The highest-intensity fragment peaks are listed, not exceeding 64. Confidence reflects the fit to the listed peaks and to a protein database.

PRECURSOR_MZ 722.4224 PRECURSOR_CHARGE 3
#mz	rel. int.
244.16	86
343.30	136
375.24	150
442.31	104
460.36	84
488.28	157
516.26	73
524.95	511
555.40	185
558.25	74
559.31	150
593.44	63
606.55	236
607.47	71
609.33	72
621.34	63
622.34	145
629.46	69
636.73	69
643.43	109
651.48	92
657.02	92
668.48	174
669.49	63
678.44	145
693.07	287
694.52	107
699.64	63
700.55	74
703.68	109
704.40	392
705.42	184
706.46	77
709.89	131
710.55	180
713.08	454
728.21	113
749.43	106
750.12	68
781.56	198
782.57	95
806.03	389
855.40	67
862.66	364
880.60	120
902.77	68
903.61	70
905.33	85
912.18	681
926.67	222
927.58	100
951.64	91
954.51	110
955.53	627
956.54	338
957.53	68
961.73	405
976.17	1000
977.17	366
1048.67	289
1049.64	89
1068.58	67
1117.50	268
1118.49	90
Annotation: 244.16 [y2 +PK]; 343.30 [y3 +V]; 442.31 [y4 +V]; 555.40 [y5 +L]; 668.48 [y6 +L]; 781.56 [y7 +L]; 880.60 [y8 +V]; 951.64 [y9 +A]; 1048.67 [y10 +P]; 524.95 [y10++]; 606.55 [y11++ +Y]; 954.51 [b8]; 1117.50 [b9 +Y]; 559.31 [b9++]; 643.43 [b11++ +PA]; 693.07 [b12++ +V]; 749.43 [b13++ +L]; 806.03 [b14++ +L]; 912.18 [b16++ +LV]; 961.73 [b17++ +V]; 651.48 [y6-NH3]; 862.66 [b15++ or y8-H2O]; 669.49 [y6 isotope]; 782.57 [y7 isotope]; 1049.64 [y10 isotope]; 1118.49 [b9 isotope]
Match: VIKEEEPEYPAVLLLVVPK
Probability: 0.99
Monoisotopic mass: 2164.2395 Da
Explained intensity: 46%
Bond coverage: 10 of 18
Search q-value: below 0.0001
From protein: Torsin-1A-interacting protein 1/2 AAA+ activator domain-containing protein (CGI_10018932, K1Q486)
Location: 126-144
Neutral mass: 2164.245 Da

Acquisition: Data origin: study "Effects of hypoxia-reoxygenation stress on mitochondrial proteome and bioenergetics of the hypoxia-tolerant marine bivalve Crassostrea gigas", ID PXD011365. The sample originates from Magallana gigas. Sample details: material: gill mitochondria; extract: phosphoprotein-enriched mitochondrial proteins. The protein sample was treated with trypsin for digestion. Fragmentation used: CID. The fragment scans are low resolution (about ±0.5 m/z).